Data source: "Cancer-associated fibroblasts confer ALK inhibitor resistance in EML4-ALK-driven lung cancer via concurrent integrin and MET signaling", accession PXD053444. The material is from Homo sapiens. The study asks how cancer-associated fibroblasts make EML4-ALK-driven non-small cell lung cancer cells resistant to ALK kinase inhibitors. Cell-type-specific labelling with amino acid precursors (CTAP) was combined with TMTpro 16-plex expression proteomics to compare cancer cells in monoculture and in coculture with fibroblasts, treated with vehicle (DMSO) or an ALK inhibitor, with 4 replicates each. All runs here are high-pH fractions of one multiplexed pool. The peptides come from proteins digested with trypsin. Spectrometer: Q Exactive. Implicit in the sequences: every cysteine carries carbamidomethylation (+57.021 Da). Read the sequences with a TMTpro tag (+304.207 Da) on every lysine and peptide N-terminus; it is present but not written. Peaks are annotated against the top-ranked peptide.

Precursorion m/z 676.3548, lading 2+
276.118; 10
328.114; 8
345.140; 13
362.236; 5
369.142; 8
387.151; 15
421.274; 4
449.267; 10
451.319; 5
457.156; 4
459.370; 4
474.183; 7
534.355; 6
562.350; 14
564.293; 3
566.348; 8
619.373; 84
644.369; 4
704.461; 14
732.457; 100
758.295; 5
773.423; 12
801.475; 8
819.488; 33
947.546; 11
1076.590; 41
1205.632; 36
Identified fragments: 276.118: y2; 362.236: b1; 449.267: b2; 562.350: b3; 619.373: b4; 732.457: b5; 819.488: b6; 947.546: b7; 1076.590: b8; 1205.632: b9; 387.151: y3-H2O; 801.475: b6-H2O; 421.274: a2; 534.355: a3; 704.461: a5; 345.140: internal-SQE; 474.183: internal-SQEE
Ranked matches:
#1 GSLGISQEEQ (99%)
Mods: only the fixed ones; Formula: C50[13C]7H95N13[15N]2O22; Monoisotopic mass: 1350.6952 Da; Precursor mass error: -0.1 ppm; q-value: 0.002; Species: Homo sapiens; Observed mass: 1350.695 Da